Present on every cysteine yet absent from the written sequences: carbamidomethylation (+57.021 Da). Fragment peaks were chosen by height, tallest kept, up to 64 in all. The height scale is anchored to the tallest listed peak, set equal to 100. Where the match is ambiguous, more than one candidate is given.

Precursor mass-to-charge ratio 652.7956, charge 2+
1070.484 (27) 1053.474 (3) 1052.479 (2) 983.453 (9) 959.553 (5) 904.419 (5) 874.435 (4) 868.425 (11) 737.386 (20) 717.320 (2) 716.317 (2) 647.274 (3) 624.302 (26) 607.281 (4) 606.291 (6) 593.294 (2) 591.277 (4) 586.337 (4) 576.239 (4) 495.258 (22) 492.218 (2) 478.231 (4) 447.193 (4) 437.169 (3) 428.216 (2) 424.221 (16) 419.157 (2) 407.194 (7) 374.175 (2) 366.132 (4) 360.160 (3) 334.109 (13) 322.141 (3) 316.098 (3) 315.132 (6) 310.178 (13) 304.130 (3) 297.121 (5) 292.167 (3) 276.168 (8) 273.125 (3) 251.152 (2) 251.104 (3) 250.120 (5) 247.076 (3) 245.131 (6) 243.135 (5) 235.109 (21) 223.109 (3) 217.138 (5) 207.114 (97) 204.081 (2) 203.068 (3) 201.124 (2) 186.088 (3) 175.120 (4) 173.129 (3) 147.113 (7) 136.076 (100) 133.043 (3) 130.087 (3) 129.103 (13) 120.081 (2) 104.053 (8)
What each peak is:
imm. M 104.053
y1-H2O 129.103
y1-NH3 130.087
imm. Y 136.076
y1 147.113
int. AN 186.088
int. SD 203.068
a2 207.114
int. MI-CO 217.138
int. YS-CO 223.109
b2 235.109
int. IE 243.135
int. MI 245.131
int. DM 247.076
int. YS 251.104
y2-H2O 292.167
int. EAN-H2O 297.121
b3-H2O 304.130
y2 310.178
int. EAN 315.132
int. SDM-H2O 316.098
b3 322.141
int. SDM 334.109
int. DMI 360.160
int. YSD 366.132
int. MIE 374.175
y3-NH3 407.194
b4-H2O 419.157
y3 424.221
int. IEAN 428.216
b4 437.169
int. SDMI 447.193
y4-NH3 478.231
y4 495.258
y5-H2O 606.291
y5-NH3 607.281
y5 624.302
y6 737.386
y7 868.425
y8 983.453
y9-H2O 1052.479
y9-H2O iso1 1053.474
y9 1070.484
Rank 1: AYSDMIEANYK, secure, 99%
Mods: none; Calculated mass: 1303.5755 Da; Intensity explained: 88%; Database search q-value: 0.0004; Observed mass: 1303.577 Da

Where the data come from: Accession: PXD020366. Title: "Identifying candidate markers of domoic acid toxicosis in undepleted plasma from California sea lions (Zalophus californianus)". The origin of the sample is Zalophus californianus. Recorded for this sample: material: plasma, undepleted. Protease: trypsin. Source instrument: Orbitrap Fusion Lumos.